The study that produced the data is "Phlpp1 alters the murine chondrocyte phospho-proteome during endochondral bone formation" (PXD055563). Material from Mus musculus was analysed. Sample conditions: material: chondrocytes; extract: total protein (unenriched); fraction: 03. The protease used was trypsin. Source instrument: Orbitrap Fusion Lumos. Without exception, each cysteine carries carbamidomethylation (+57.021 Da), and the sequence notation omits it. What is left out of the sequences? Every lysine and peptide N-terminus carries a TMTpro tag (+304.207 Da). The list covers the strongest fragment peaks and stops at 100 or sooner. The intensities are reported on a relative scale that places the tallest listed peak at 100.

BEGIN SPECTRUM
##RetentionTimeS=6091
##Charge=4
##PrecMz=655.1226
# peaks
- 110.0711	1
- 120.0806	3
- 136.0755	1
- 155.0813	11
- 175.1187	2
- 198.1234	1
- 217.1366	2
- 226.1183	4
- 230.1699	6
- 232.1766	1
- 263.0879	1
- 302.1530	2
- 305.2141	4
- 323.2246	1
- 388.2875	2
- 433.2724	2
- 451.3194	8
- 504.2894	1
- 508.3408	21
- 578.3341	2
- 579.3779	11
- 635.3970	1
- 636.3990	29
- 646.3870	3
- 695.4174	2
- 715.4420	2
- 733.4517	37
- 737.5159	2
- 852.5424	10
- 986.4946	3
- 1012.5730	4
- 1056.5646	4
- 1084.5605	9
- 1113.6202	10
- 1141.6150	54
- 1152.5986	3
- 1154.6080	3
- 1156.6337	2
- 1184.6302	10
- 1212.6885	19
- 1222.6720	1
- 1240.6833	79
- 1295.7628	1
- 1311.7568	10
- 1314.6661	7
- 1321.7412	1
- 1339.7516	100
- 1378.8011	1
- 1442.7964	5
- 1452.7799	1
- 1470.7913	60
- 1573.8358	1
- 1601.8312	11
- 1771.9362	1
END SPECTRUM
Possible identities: {"KDCEVVMMIGLPGAGK": 0.99}
Molecular formula: C96[13C]21H200N22[15N]6O31S3
Calculated mass: 2616.4623 Da
Precursor mass error: -0.4 ppm
Share of listed intensity explained: 87%
Bond coverage: 14 of 15
Protein: Heterogeneous nuclear ribonucleoprotein U (Hnrnpu, Q8VEK3)
Location: 471-486
Protein's organism: Mus musculus
Order not shown by the fragments: I9-G10
Peak annotations:
* 155.08 = int(PG)
* 226.12 = int(PGA)
* 263.09 = int(MM)
* 302.15 = int(MIG)
* 305.21 = cleaved tag
* 451.32 = y1+
* 508.34 = y2+
* 579.38 = y3+
* 636.40 = y4+
* 733.45 = y5+
* 737.52 = b1+
* 852.54 = b2+
* 1012.57 = b3+
* 1113.62 = a4+
* 1141.62 = b4+
* 1212.69 = a5+
* 1222.67 = b5-H2O+
* 1240.68 = b5+
* 1311.76 = a6+
* 1321.74 = b6-H2O+
* 1339.75 = b6+
* 1442.80 = a7+
* 1452.78 = b7-H2O+
* 1470.79 = b7+
* 1573.84 = a8+
* 1601.83 = b8+
* 1771.94 = b10+